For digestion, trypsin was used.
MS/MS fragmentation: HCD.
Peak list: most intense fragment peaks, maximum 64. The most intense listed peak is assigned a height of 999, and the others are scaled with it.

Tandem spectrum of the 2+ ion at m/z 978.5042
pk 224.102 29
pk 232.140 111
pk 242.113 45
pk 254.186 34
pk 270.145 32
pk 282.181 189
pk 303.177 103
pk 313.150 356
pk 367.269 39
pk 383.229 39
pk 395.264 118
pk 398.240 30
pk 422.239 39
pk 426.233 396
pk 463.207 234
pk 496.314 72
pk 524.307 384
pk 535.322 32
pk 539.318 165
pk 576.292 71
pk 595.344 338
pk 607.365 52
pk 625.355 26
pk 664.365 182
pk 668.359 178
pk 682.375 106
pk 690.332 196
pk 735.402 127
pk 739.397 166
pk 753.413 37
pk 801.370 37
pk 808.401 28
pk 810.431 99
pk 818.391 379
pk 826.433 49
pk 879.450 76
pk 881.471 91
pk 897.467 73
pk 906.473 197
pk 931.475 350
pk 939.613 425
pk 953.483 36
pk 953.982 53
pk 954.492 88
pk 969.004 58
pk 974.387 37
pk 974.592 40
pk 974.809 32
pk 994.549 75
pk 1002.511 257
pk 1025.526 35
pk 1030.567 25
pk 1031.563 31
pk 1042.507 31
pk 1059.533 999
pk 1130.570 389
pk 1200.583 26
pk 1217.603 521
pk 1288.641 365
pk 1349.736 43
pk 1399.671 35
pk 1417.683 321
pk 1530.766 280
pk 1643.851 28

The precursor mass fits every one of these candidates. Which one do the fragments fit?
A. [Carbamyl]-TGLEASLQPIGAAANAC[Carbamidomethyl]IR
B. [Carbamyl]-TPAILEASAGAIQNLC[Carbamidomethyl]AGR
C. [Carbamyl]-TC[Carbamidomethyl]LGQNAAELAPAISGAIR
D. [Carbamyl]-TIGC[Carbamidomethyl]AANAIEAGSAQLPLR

The answer is B. Totals of matched b and y ions: 1 for A, 26 for B, 1 for C and 1 for D.

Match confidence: confident
Annotated peaks: 1059.533: y10 | 1217.603: y12 | 426.233: b4 | 1130.570: y11 | 524.307: internal PAILE | 818.391: y7 | 1288.641: y13 | 313.150: b3 | 931.475: y8 | 595.344: internal PAILEA | 1417.683: y14 | 1530.766: y15 | 1002.511: y9 | 463.207: y4 | 906.473: y18++ | 690.332: y6 | 282.181: internal PAI | 668.359: b6 | 739.397: b7 | 539.318: b5 | 395.264: internal PAIL | 232.140: y2 | 303.177: y3 | 954.492: b10 | 879.450: b9-H2O | 897.467: b9 | 576.292: y5 | 826.433: b8 | 242.113: b2 | 801.370: y7-NH3 | 1025.526: b11 | 1399.671: y14-H2O | 1042.507: y10-NH3 | 398.240: a4 | 224.102: b2-H2O | 1643.851: y16 | 1200.583: y12-NH3